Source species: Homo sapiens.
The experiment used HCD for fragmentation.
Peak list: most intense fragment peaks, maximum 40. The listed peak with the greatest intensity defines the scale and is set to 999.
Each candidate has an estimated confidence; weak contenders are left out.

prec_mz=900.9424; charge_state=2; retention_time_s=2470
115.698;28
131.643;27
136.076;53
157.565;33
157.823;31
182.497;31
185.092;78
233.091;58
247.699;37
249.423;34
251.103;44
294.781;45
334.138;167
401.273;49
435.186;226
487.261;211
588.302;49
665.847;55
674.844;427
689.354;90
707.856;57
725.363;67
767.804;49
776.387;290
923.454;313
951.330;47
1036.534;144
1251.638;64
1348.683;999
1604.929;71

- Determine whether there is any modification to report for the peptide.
  No, there is none to report.

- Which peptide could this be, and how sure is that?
  YSTTPGGTLFSTTPGGTR
Match confidence: secure, 99%
Could also be: -

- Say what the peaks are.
  y14 = 1348.683, y14++ = 674.844, y9 = 923.454, y8 = 776.387, b4-H2O = 435.186, y5 = 487.261, b3-H2O = 334.138, y10 = 1036.534, y7 = 689.354, y15++ = 725.363, y13 = 1251.638, b2-H2O = 233.091, y14-H2O++ = 665.847, imm Y = 136.076, y6 = 588.302, b2 = 251.103

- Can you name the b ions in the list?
  b2.

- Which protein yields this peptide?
  Eukaryotic translation initiation factor 4E-binding protein 1 (EIF4EBP1, Q13541), residues 34 to 51.